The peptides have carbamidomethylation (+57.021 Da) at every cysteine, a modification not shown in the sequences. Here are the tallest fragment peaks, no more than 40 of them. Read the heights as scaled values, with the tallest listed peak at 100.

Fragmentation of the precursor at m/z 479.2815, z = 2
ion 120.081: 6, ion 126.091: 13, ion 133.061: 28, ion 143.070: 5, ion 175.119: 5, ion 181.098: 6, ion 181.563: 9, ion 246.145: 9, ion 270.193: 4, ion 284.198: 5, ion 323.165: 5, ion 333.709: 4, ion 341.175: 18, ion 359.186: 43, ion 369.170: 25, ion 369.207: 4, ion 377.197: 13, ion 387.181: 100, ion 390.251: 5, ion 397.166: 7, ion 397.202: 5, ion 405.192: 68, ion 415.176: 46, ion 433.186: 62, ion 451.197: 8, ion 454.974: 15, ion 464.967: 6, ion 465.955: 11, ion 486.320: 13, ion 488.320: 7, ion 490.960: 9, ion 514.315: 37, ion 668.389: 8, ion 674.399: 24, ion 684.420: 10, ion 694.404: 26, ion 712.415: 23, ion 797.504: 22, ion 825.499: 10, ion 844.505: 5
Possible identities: {"RLPFPTLN": "very likely"}
Modified residues: none
Precursor mass error: +4.3 ppm
Explained intensity: 25%
Bond coverage: 4 of 7
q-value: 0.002
Fragment ions:
ion 120.081: 6 imm(F), ion 126.091: 13 ?, ion 133.061: 28 y1, ion 143.070: 5 ?, ion 175.119: 5 ?, ion 181.098: 6 ?, ion 181.563: 9 ?, ion 246.145: 9 y2, ion 270.193: 4 b2, ion 284.198: 5 ?, ion 323.165: 5 ?, ion 333.709: 4 ?, ion 341.175: 18 ?, ion 359.186: 43 ?, ion 369.170: 25 ?, ion 369.207: 4 ?, ion 377.197: 13 ?, ion 387.181: 100 ?, ion 390.251: 5 ?, ion 397.166: 7 ?, ion 397.202: 5 ?, ion 405.192: 68 ?, ion 415.176: 46 ?, ion 433.186: 62 ?, ion 451.197: 8 ?, ion 454.974: 15 ?, ion 464.967: 6 ?, ion 465.955: 11 ?, ion 486.320: 13 a4, ion 488.320: 7 ?, ion 490.960: 9 ?, ion 514.315: 37 b4, ion 668.389: 8 ?, ion 674.399: 24 ?, ion 684.420: 10 a6, ion 694.404: 26 b6-H2O, ion 712.415: 23 b6, ion 797.504: 22 a7, ion 825.499: 10 b7, ion 844.505: 5 ?

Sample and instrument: Species: Saccharomyces cerevisiae. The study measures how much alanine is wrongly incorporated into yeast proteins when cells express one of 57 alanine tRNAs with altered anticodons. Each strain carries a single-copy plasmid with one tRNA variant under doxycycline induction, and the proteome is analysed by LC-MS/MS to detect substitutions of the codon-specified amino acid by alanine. Experimental condition: material: cells; medium: medium lacking leucine and uracil. Enzyme: trypsin. Mass spectrometer: Orbitrap Eclipse. Fragmentation method: HCD.